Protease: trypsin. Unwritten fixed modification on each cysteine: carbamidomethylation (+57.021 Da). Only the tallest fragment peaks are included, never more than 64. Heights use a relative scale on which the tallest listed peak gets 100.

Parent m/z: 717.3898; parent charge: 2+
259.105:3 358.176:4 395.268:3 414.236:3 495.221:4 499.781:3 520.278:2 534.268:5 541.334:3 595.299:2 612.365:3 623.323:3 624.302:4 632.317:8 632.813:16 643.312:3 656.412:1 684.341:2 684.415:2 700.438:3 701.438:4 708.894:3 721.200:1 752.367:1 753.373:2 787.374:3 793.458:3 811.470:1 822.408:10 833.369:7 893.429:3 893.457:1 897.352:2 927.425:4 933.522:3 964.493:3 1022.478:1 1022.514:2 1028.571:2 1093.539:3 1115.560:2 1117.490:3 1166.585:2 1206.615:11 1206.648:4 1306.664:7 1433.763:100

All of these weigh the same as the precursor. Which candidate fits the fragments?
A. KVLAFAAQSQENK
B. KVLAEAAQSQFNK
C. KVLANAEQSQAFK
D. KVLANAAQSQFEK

Option B: KVLAEAAQSQFNK.

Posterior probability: 99%
Fragment matches:
y5: 623.323
y7: 822.408
y8: 893.457
y9: 1022.478
y10: 1093.539
y11: 1206.615
b5: 541.334
b6: 612.365
b8: 811.470
y11-NH3++: 595.299
b4-NH3: 395.268
b8-H2O: 793.458